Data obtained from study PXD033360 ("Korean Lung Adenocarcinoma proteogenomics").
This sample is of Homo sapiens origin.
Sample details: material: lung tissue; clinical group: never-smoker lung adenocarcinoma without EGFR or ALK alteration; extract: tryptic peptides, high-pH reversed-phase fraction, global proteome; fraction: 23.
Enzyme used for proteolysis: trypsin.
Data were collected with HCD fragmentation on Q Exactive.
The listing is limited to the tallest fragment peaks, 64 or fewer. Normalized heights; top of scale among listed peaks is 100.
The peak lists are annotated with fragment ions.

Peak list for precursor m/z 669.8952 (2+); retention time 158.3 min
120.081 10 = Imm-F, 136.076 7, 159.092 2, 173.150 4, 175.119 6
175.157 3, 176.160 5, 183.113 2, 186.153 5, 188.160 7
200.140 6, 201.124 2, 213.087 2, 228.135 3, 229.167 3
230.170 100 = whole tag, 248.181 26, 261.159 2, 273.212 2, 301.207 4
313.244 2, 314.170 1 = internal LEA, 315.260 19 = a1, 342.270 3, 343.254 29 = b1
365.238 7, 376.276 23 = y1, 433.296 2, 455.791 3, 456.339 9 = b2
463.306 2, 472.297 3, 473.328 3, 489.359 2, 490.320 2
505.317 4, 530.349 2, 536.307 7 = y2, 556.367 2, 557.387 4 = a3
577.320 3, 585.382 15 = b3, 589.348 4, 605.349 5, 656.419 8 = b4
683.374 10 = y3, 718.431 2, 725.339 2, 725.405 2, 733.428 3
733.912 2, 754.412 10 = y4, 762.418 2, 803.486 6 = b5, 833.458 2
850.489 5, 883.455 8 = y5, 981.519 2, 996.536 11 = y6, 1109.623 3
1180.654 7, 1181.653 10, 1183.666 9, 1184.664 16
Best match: [TMT6plex]-ILEAFC[Carbamidomethyl]K[TMT6plex] (prob. 99%)
Mods: a TMT 6/10/11-plex tag on the N-terminus, carbamidomethylation on C6 and a TMT 6/10/11-plex tag on K7; Chemical formula: C56[13C]8H105N11[15N]2O15S; Calculated mass: 1337.7783 Da; Matched intensity: 57%; Cleavages seen: 6 of 6; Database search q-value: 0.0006; From protein: Plexin-D1 (PLXND1, Q9Y4D7); Taxon: Homo sapiens; Neutral mass: 1337.776 Da; Order not shown by the fragments: none